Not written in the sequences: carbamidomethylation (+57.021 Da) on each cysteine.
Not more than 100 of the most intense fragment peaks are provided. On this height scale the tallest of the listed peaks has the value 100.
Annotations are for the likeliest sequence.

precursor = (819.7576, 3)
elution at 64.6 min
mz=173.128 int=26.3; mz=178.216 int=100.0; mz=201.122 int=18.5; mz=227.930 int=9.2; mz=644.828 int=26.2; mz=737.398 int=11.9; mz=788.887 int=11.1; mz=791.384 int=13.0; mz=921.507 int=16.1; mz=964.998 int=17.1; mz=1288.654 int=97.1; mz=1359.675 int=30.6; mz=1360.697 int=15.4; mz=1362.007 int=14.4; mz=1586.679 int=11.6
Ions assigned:
173.128 a2
201.122 b2
644.828 y11++
791.384 y7
1288.654 y11
1359.675 y12
Proposed peptide: TVQSNSPISALAPTGK(gg)EEGLSTR [60%]
Precursor neutral mass: 2456.251 Da

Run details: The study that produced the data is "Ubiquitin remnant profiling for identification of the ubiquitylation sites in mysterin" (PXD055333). The sample derives from Homo sapiens. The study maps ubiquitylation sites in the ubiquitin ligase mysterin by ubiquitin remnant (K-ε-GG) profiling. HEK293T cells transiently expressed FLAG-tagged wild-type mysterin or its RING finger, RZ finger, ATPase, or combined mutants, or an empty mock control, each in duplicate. Protease used: trypsin. Acquisition: HCD on Orbitrap Fusion Lumos.